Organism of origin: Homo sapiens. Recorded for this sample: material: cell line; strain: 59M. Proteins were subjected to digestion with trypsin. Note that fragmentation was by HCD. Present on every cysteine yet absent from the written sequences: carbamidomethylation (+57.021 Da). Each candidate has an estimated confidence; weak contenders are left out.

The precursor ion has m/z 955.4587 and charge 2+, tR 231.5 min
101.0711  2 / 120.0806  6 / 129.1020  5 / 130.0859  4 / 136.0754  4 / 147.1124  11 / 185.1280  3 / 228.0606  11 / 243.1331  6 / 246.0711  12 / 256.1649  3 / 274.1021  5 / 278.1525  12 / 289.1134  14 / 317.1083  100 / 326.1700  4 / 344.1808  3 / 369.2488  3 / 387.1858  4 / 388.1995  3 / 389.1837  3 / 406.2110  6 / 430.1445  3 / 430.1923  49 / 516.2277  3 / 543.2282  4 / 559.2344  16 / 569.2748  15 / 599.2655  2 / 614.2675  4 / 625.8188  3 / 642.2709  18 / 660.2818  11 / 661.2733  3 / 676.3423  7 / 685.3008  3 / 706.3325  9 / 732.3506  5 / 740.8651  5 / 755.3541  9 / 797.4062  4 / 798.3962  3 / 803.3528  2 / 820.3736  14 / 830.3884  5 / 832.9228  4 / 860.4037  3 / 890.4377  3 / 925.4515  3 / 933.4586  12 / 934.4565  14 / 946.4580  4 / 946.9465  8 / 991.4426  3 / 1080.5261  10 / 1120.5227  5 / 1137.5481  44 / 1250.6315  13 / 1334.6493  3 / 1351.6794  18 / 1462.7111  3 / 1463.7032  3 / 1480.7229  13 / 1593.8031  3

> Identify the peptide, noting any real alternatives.
[Carbamyl]-SDALETLGFLNHYQMK (secure)

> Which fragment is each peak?
imm. Q (101.0711), imm. F (120.0806), y1-H2O (129.1020), y1-NH3 (130.0859), imm. Y (136.0754), y1 (147.1124), AL internal (185.1280), b2-H2O (228.0606), LE internal (243.1331), b2 (246.0711), y2 (278.1525), a3 (289.1134), b3 (317.1083), LET-H2O internal (326.1700), LET internal (344.1808), y3-H2O (388.1995), y3-NH3 (389.1837), y3 (406.2110), b4 (430.1923), NHYQ internal (543.2282), b5 (559.2344), y4 (569.2748), y10(2+) (625.8188), b6-H2O (642.2709), b6 (660.2818), y11(2+) (676.3423), y5 (706.3325), y12-NH3(2+) (732.3506), y12(2+) (740.8651), b7-H2O (755.3541), y13(2+) (797.4062), y6-NH3 (803.3528), y6 (820.3736), b8 (830.3884), y14(2+) (832.9228), y15(2+) (890.4377), y7 (933.4586), y7 M+1 (934.4565), precursor-H2O(2+) (946.4580), precursor-NH3(2+) (946.9465), y8 (1080.5261), y9-NH3 (1120.5227), y9 (1137.5481), y10 (1250.6315), y11-NH3 (1334.6493), y11 (1351.6794), y12-H2O (1462.7111), y12-NH3 (1463.7032), y12 (1480.7229), y13 (1593.8031)